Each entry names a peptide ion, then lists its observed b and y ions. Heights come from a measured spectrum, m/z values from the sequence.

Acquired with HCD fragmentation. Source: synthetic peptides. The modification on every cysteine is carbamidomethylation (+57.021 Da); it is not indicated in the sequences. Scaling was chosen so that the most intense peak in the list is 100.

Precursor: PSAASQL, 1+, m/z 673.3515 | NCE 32
185.092	24	b2
256.129	100	b3
260.160	13	y2
327.166	91	b4
347.193	16	y3
414.198	34	b5
418.230	5	y4
542.257	24	b6
576.299	4	y6

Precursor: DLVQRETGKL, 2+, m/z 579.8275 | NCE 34
132.102	9	y1
229.118	100	b2
260.197	36	y2
317.218	14	y3
328.187	11	b3
352.208	2	y6(2+)
416.238	7	y7(2+)
418.266	9	y4
450.233	2	b8(2+)
465.772	34	y8(2+)
514.280	9	b9(2+)
522.314	23	y9(2+)
547.309	5	y5
612.346	9	b5
703.410	11	y6
741.389	30	b6
831.468	34	y7
842.437	23	b7
899.458	32	b8
930.537	32	y8
1027.553	7	b9

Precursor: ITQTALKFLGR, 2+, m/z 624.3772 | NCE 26
175.119	5	y1
215.139	14	b2
232.140	9	y2
343.198	5	b3
345.224	7	y3
402.758	1	y7(2+)
444.245	8	b4
453.282	9	y8(2+)
492.293	29	y4
508.811	26	b9(2+)
515.282	13	b5
517.311	63	y9(2+)
567.835	100	y10(2+)
620.388	37	y5
628.366	9	b6
733.472	38	y6
756.461	2	b7
804.509	31	y7
905.557	40	y8
1016.614	6	b9
1033.615	25	y9
1073.635	1	b10
1134.663	4	y10

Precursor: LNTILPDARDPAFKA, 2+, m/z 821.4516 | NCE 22
329.182	20	b3
442.266	40	b4
533.308	100	y5
1087.553	80	y10
1109.595	60	b10
1200.637	20	y11

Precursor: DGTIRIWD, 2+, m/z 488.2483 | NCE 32
134.045	43	y1
173.056	23	b2
274.103	20	b3
320.124	22	y2
421.730	19	b7(2+)
543.289	60	b5
589.309	82	y4
656.373	36	b6
702.393	100	y5
803.441	43	y6
842.452	12	b7
860.462	10	y7

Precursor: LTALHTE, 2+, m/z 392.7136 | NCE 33
148.060	5	y1
215.139	21	b2
249.108	15	y2
286.176	2	b3
386.167	100	y3
499.251	18	y4
570.288	45	y5
671.336	52	y6

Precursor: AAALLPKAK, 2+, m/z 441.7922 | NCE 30
143.081	51	b2
147.113	4	y1
214.119	44	b3
218.150	9	y2
278.694	4	y5(2+)
327.203	16	b4
335.237	4	y6(2+)
346.245	6	y3
370.755	17	y7(2+)
406.274	12	y8(2+)
440.287	2	b5
443.298	100	y4
556.382	50	y5
669.466	36	y6
740.503	45	y7
811.540	5	y8

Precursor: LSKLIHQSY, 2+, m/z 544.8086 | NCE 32
182.081	60	y1
201.123	27	b2
269.113	40	y2
329.218	25	b3
346.726	8	b6(2+)
397.172	27	y3
410.756	39	b7(2+)
442.302	56	b4
444.751	46	y7(2+)
454.272	19	b8(2+)
488.267	55	y8(2+)
534.231	100	y4
555.386	17	b5
647.315	38	y5
692.445	64	b6
760.399	64	y6
820.504	16	b7
888.494	54	y7
907.536	4	b8
975.526	65	y8

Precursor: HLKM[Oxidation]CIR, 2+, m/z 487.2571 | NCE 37
175.119	29	y1
251.150	100	b2
288.203	9	y2
362.186	2	y5(2+)
379.245	2	b3
418.728	4	y6(2+)
448.234	13	y3
595.269	13	y4
723.364	31	y5
836.448	15	y6

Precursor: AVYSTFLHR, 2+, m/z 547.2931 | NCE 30
171.113	40	b2
175.119	18	y1
312.178	15	y2
334.176	9	b3
337.193	8	y5(2+)
380.709	12	y6(2+)
421.208	2	b4
425.262	17	y3
462.240	66	y7(2+)
511.775	9	y8(2+)
572.330	27	y4
673.378	37	y5
760.410	74	y6
923.473	100	y7

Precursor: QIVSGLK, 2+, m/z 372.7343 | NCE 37
147.113	93	y1
242.150	3	b2
260.197	25	y2
317.218	34	y3
404.250	100	y4
503.319	39	y5
616.403	3	y6

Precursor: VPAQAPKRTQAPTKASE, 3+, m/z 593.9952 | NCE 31
148.060	30	y1
197.128	35	b2
235.092	40	y2
268.166	15	b3
306.130	5	y3
396.224	15	b4
434.225	5	y4
467.261	15	b5
539.312	5	b10(2+)
574.830	5	b11(2+)
632.325	15	y6
657.362	80	y12(2+)
673.881	10	b13(2+)
692.881	65	y13(2+)
703.362	5	y7
737.928	20	b14(2+)
756.910	50	y14(2+)
773.447	15	b15(2+)
792.429	100	y15(2+)
840.955	55	y16(2+)

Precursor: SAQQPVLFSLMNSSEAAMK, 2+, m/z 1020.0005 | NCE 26
147.113	5	y1
159.076	11	b2
278.153	6	y2
287.135	33	b3
415.194	40	b4
420.228	6	y4
512.246	5	b5
611.315	11	b6
723.334	6	y7
724.399	6	b7
812.907	13	y15(2+)
837.377	18	y8
871.467	6	b8
876.937	7	y16(2+)
968.418	27	y9
1081.502	14	y10
1168.534	48	y11
1315.602	48	y12
1428.686	25	y13
1527.755	8	y14
1624.807	100	y15

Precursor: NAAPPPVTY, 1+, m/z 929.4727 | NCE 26
257.124	1	b3
354.177	1	b4
451.230	1	b5
479.250	3	y4
576.303	15	y5
647.351	1	b7
673.356	100	y6
744.393	4	y7
748.399	2	b8